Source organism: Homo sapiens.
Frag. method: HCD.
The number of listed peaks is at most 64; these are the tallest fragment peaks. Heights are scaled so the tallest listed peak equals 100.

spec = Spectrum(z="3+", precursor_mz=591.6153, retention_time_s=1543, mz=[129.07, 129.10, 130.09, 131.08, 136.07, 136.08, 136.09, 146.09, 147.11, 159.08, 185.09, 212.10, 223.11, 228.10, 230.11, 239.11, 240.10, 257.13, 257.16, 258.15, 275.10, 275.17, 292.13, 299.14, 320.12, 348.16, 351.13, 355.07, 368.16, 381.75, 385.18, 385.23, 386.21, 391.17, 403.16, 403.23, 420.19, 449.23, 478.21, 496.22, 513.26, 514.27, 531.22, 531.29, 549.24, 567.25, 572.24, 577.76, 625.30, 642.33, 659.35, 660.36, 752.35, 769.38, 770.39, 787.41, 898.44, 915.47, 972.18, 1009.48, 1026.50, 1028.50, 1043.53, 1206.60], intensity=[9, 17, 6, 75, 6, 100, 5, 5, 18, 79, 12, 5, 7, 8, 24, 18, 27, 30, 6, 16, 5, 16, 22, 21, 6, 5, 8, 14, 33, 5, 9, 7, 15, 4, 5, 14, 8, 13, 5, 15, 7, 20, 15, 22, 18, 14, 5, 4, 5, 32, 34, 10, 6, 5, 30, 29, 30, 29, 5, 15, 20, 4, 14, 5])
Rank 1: SAASSYYQQQQQQQK
Certainty: very high
Other candidates: none in contention
PTMs: none
Formula: C74H113N23O28
Monoisotopic mass: 1771.8125 Da
Matched intensity: 68%
Protein match: Zinc finger RNA-binding protein (ZFR, Q96KR1)
Residues: 274-288
Neutral mass: 1771.824 Da
Residues whose order the peaks leave open: S1-A2, S4-Y6
Peak annotations: {"y1-H2O": 129.10, "y1-NH3": 130.09, "a2": 131.08, "imm. Y": 136.08, "y1": 147.11, "b2": 159.08, "b3-H2O": 212.10, "b3": 230.11, "int. QQ": 257.13, "y2-H2O": 257.16, "y2-NH3": 258.15, "y2": 275.17, "int. YQ": 292.13, "b4-H2O": 299.14, "y3-NH3": 386.21, "y3": 403.23, "int. YQQ": 420.19, "y4-NH3": 514.27, "y4": 531.29, "b6-H2O": 549.24, "b6": 567.25, "y5": 659.35, "y6-NH3": 770.39, "y6": 787.41, "y7-NH3": 898.44, "y7": 915.47, "y8-NH3": 1026.50, "y8": 1043.53, "y9": 1206.60}